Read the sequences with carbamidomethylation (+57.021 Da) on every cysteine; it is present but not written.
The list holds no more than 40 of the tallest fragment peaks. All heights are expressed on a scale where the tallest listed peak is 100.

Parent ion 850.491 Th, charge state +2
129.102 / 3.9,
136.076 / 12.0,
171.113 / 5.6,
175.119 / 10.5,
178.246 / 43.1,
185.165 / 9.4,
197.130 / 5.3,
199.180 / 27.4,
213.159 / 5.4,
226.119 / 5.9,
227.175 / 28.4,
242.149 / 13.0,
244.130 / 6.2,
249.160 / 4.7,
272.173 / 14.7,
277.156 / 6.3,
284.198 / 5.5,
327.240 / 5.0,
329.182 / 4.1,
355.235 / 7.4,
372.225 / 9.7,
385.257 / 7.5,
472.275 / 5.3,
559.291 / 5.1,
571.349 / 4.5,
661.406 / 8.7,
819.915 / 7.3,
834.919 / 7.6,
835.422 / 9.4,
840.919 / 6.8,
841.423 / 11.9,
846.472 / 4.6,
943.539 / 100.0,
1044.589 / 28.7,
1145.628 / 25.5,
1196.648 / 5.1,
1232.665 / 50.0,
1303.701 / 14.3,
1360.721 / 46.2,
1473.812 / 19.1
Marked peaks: 175.119 y1 +R; 272.173 y2 +P; 385.257 y3 +L; 661.406 y5 +YI; 846.472 y7 +GQ; 943.539 y8 +P; 472.275 y8++; 1044.589 y9 +T; 1145.628 y10 +T; 1232.665 y11 +S; 1303.701 y12 +A; 1360.721 y13 +G; 1473.812 y14 +L; 227.175 b2 +LL; 199.180 a2; 171.113 LG internal; 242.149 LGA internal; 249.160 YI-CO internal; 277.156 YI internal; 284.198 LLG internal; 329.182 LGAS internal; 355.235 LLGA internal; 559.291 PGQYI internal; 136.076 imm Y
Interpretation: LLLGASTTPGQYILPR
Conf.: near certain
Alternative assignments: none
Modified residues: none
Elemental formula: C78H130N20O22
Monoisotopic mass: 1698.9669 Da
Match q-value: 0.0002
Measured neutral mass: 1698.967 Da

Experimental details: Organism of origin: Moorella thermoacetica ATCC 39073. Sample details: strain: ATCC 39073. The digesting enzyme was trypsin. Instrument: Orbitrap Fusion Lumos; fragmentation: HCD.